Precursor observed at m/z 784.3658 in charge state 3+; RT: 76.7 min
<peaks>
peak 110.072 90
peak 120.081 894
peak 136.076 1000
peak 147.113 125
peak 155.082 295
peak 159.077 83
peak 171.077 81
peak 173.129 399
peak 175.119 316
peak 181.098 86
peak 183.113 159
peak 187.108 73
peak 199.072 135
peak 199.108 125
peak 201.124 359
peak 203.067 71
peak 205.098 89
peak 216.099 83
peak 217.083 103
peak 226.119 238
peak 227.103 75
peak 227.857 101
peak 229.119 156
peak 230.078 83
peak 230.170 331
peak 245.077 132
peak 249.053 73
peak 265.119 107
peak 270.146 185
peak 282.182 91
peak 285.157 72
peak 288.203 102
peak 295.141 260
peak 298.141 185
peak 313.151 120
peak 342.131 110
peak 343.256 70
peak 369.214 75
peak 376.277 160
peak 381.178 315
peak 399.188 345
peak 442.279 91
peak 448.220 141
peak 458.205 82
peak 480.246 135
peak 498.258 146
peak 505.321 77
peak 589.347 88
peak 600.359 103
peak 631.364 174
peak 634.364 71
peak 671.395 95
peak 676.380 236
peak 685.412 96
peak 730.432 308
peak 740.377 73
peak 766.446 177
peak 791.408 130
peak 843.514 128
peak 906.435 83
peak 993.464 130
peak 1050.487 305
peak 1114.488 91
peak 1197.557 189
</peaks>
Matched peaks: 120.081 -> immonium F; 136.076 -> immonium Y; 175.119 -> y1; 199.072 -> b2-H2O; 216.099 -> int. GAS; 217.083 -> b2; 226.119 -> int. PGA; 288.203 -> y2; 298.141 -> b3-H2O; 313.151 -> int. PGAS; 399.188 -> b4-H2O; 442.279 -> y4-CH4SO; 498.258 -> b5-H2O; 589.347 -> y5-CH4SO; 676.380 -> y6-CH4SO; 740.377 -> y6; 791.408 -> y7-CH4SO; 906.435 -> y8-CH4SO; 993.464 -> y9-CH4SO; 1050.487 -> y10-CH4SO; 1114.488 -> y10; 1197.557 -> y11-CH4SO
Interpretation: ESVTVVPGASYFGSDDSFAM(ox)IR
Match probability: 60%

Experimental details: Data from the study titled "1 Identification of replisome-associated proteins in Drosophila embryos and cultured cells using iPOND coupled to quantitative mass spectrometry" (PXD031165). Organism: Drosophila melanogaster. Recorded for this sample: extract: iPOND streptavidin pull-down of EdU-labelled nascent chromatin; multiplexed conditions: EdU pulse and thymidine chase replicates. The proteins underwent trypsin digestion. Dissociation method: HCD.